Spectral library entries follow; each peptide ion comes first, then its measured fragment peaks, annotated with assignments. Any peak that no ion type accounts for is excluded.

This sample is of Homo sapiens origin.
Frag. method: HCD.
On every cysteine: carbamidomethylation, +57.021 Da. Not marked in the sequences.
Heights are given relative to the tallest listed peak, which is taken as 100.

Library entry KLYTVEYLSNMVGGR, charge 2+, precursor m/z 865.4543
136.076 16 Y immonium
158.092 3 y1-NH3+
173.129 4 internal-TV-CO
175.119 8 y1+
201.123 6 internal-TV
224.175 7 b2-H2O+
242.185 13 b2+
249.158 4 internal-LY-CO
265.119 7 internal-YT
277.154 3 internal-LY
289.162 21 y3+
377.253 6 a3+
387.239 15 b3-H2O+
388.231 15 y4+
405.250 23 b3+
488.287 8 b4-H2O+
493.229 5 internal-YTVE
506.296 7 b4+
519.274 5 y5+
577.373 6 a5+
587.359 7 b5-H2O+
605.364 17 b5+
633.315 18 y6+
720.345 53 y7+
734.410 7 b6+
833.432 52 y8+
856.453 17 p-H2O++
897.473 8 b7+
996.492 84 y9+
1010.557 8 b8+
1107.536 6 y10-H2O+
1125.542 100 y10+
1224.602 49 y11+
1325.655 59 y12+
1488.723 79 y13+
1601.806 22 y14+
Certainty: 0.99

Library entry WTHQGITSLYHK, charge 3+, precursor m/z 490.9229
110.072 100 H immonium
129.103 21 y1-H2O+
130.087 11 y1-NH3+
136.076 24 Y immonium
147.113 12 y1+
159.092 87 W immonium
260.142 8 a2+
266.162 37 y2-H2O+
284.173 44 y2+
367.175 9 internal-THQ
414.214 6 internal-LYH
424.192 5 internal-THQG
425.198 8 b3+
429.229 8 y3-H2O+
447.236 76 y3+
560.318 35 y4+
593.249 57 b5-NH3+
610.275 21 b5+
629.339 7 y5-H2O+
647.353 88 y5+
695.367 8 a6+
705.352 6 b6-H2O+
706.332 32 b6-NH3+
723.359 17 b6+
730.391 8 y6-H2O+
748.402 87 y6+
Certainty: 0.99

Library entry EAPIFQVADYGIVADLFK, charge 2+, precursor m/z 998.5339
120.081 86 F immonium
129.103 51 y1-H2O+
130.087 5 y1-NH3+
136.076 64 Y immonium
147.114 22 y1+
183.150 59 internal-PI-CO
185.166 6 internal-IV-CO
201.088 5 b2+
201.124 54 internal-DL-CO
211.145 38 internal-PI
213.161 5 internal-IV
228.135 8 internal-QV
229.118 27 internal-DL
276.136 22 internal-FQ
280.130 17 b3-H2O+
294.182 14 y2+
298.141 23 b3+
358.215 18 internal-PIF
375.203 6 internal-FQV
383.229 7 a4+
393.216 31 b4-H2O+
407.266 8 y3+
411.225 15 b4+
486.272 38 internal-PIFQ
522.292 17 y4+
540.282 18 b5-H2O+
558.294 15 b5+
585.344 25 internal-PIFQV
593.334 27 y5+
669.327 5 b6-NH3+
692.397 27 y6+
785.420 9 b7+
805.484 8 y7+
862.511 33 y8+
898.490 35 y16++
971.492 5 b9+
1025.576 31 y9+
1140.598 39 y10+
1193.609 8 y11-H2O+
1211.640 100 y11+
1310.708 52 y12+
1421.738 22 y13-NH3+
1438.762 32 y13+
1585.837 38 y14+
Certainty: 0.90